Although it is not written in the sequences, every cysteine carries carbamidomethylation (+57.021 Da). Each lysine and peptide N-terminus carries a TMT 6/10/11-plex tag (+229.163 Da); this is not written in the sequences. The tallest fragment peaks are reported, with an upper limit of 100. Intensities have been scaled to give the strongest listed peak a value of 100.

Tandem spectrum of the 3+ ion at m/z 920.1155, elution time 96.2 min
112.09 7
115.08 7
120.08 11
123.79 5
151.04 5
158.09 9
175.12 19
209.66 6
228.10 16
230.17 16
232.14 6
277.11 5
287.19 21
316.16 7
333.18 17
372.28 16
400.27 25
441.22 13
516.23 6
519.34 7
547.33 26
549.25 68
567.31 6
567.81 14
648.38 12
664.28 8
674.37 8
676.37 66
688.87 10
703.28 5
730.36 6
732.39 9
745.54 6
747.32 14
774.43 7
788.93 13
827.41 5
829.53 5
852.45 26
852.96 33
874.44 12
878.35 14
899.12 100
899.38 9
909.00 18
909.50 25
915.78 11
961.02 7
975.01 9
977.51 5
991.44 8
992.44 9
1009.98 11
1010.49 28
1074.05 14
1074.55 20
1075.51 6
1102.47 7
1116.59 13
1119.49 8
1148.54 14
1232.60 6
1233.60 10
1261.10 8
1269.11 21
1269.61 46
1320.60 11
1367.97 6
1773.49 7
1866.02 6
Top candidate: GIFEPFGRIESIQLM(ox)MDSETGR
Probability: 60%
Next best: GIFEPFGRIESIQLMM(ox)DSETGR 40%
Protein: RNA-binding protein 39 (Rbm39, Q8VH51); Position in protein: 268-289
Annotation (top candidate): 175.12 -> y1, 232.14 -> y2, 333.18 -> y3, 549.25 -> y5, 664.28 -> y6, 287.19 -> b1, 400.27 -> b2, 547.33 -> b3, 676.37 -> b4, 977.51 -> b7, 567.31 -> b8^2+, 852.45 -> b13^2+, 909.00 -> b14^2+, 158.09 -> y1-NH3, 316.16 -> y3-NH3, 878.35 -> y8-CH4SO, 991.44 -> y9-CH4SO, 1119.49 -> y10-CH4SO, 1116.59 -> b8-NH3, 372.28 -> a2, 519.34 -> a3, 648.38 -> a4, 112.09 -> immonium R-NH3, 120.08 -> immonium F, 230.17 -> whole tag, 852.96 -> b13^2+ M+1, 909.50 -> b14^2+ M+1, 992.44 -> y9-CH4SO M+1

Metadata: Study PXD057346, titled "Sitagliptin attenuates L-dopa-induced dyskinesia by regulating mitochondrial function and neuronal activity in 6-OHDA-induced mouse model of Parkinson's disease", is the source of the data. The material is from Mus musculus. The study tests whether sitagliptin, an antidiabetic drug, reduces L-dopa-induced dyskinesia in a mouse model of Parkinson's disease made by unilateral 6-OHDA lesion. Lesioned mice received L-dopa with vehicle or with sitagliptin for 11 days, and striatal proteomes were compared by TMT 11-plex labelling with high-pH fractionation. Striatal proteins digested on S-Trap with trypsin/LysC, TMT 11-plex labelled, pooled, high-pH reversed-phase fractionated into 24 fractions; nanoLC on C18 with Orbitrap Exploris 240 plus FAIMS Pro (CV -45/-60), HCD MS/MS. Sample details: run type: fraction series; material: striatum; mixed conditions: vehicle + L-dopa and sitagliptin + L-dopa; fraction: fraction 11. The proteins underwent trypsin digestion. Instrument and fragmentation method: Orbitrap Exploris 240, HCD.